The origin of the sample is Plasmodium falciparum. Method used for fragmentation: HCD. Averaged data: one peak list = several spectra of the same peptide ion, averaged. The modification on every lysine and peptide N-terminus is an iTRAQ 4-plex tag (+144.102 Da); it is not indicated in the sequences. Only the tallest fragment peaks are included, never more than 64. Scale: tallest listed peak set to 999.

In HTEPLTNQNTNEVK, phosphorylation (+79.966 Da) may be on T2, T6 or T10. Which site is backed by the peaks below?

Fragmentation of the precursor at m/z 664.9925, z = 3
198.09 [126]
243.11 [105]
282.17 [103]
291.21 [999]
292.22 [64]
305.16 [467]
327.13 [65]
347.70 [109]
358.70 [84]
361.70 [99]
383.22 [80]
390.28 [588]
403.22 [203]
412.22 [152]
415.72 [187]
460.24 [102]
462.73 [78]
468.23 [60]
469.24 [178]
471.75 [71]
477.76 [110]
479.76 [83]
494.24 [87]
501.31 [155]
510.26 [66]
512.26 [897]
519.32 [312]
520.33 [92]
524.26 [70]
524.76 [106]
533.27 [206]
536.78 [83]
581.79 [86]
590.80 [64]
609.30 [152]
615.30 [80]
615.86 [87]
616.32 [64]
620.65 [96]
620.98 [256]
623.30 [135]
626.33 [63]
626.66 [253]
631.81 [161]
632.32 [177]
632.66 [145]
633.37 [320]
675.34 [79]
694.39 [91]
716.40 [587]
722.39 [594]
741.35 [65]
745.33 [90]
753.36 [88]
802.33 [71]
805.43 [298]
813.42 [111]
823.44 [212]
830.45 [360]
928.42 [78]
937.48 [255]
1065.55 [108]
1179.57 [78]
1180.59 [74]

The site is T10: HTEPLTNQNT(ph)NEVK. Checked against b8^2 at 533.27, b6 at 823.44 and b7 at 937.48: T10 fits, no fit for T6. With the modification on T10 there is a fit to b4^2 at 305.16, b3 at 512.26 and b5 at 722.39; with it on T2 there is not.

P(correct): 99%
Explained peaks: 243.11 [internal NQ], 282.17 [b1], 291.21 [y1], 292.22 [y1+i], 305.16 [b4^2], 358.70 [y5-H3PO4^2], 361.70 [b5^2], 383.22 [b2], 390.28 [y2], 403.22 [b6-H2O^2], 412.22 [b6^2], 415.72 [y6-H3PO4^2], 460.24 [b7-H2O^2], 469.24 [b7^2], 479.76 [y7-H3PO4^2], 494.24 [b3-H2O], 501.31 [y3-H2O], 512.26 [b3], 519.32 [y3], 524.76 [b8-NH3^2], 533.27 [b8^2], 536.78 [y8-H3PO4^2], 581.79 [b9-NH3^2], 609.30 [b4], 631.81 [b10-H3PO4^2], 632.32 [b10-H3PO4^2+i], 633.37 [y4], 694.39 [a5], 716.40 [y5-H3PO4], 722.39 [b5], 741.35 [y11^2], 753.36 [b12-H3PO4^2], 802.33 [b12^2], 805.43 [b6-H2O], 823.44 [b6], 830.45 [y6-H3PO4], 928.42 [y6], 937.48 [b7], 1065.55 [b8], 1179.57 [b9]